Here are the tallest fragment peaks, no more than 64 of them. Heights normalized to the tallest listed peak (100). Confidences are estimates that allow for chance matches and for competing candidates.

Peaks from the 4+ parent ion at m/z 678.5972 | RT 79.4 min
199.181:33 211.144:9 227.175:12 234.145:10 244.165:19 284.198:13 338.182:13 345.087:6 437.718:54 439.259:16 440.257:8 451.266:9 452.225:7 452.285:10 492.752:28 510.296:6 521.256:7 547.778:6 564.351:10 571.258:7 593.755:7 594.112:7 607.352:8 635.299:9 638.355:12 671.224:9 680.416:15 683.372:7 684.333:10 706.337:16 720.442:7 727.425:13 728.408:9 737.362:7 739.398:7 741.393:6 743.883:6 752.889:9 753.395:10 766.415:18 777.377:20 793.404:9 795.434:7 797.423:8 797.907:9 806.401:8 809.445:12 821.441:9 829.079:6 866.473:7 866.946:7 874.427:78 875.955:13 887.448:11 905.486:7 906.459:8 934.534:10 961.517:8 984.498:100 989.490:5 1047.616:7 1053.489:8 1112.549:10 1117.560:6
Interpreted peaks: nothing assigned
Hits: none found
Observed mass: 2710.360 Da

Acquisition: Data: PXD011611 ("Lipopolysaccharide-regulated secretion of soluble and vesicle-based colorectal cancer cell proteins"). organism=Homo sapiens. Experimental condition: health: colorectal cancer. The protease used was trypsin. Instrument = Q Exactive; fragmentation = HCD.